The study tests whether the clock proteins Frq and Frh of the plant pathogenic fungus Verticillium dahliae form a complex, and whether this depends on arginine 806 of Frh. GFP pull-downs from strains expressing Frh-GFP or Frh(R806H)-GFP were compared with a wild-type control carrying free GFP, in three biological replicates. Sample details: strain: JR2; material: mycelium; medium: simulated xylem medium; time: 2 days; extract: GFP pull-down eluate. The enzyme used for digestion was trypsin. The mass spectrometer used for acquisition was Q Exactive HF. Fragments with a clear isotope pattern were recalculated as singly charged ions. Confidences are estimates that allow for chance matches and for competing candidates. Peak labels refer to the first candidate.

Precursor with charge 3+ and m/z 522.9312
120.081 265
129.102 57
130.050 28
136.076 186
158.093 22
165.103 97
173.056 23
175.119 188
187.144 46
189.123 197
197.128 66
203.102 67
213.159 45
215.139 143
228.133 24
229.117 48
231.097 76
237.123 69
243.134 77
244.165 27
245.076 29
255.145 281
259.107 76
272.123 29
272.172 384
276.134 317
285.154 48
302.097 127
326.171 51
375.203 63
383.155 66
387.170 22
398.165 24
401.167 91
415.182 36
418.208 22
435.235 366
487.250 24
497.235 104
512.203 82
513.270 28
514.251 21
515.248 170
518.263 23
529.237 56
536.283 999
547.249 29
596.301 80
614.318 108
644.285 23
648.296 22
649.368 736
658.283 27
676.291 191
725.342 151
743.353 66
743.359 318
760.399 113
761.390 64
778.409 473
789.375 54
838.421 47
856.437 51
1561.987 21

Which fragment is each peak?
| m/z | ion |
|---|---|
| 175.119 | y1 |
| 272.172 | y2 |
| 435.235 | y3 |
| 536.283 | y4 |
| 649.368 | y5 |
| 778.409 | y6 |
| 276.134 | b2 |
| 375.203 | b3 |
| 547.249 | b5 |
| 676.291 | b6 |
| 789.375 | b7 |
| 158.093 | y1-NH3 |
| 255.145 | y2-NH3 |
| 418.208 | y3-NH3 |
| 760.399 | y6-H2O |
| 761.390 | y6-NH3 |
| 259.107 | b2-NH3 |
| 529.237 | b5-H2O |
| 658.283 | b6-H2O |
| 648.296 | a6 |
| 173.056 | internal GD |
| 187.144 | internal IT-CO |
| 197.128 | internal IT-H2O |
| 215.139 | internal IT |
| 228.133 | internal QV |
| 243.134 | internal EI |
| 245.076 | internal DE |
| 272.123 | internal VGD |
| 285.154 | internal QVG |
| 302.097 | internal GDE |
| 401.167 | internal VGDE |
| 415.182 | internal GDEI |
| 120.081 | imm F |
| 136.076 | imm Y |

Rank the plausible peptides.
FQVGDEIEITYPR
Assignment confidence: 99%

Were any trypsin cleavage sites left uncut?
There are none.

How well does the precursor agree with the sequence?
Using the theoretical m/z of 522.9315, one obtains an error of -0.5 ppm.

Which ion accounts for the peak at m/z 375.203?
The peak at m/z 375.203 comes from b3, that is, the first 3 residues (FQV), charge 1+.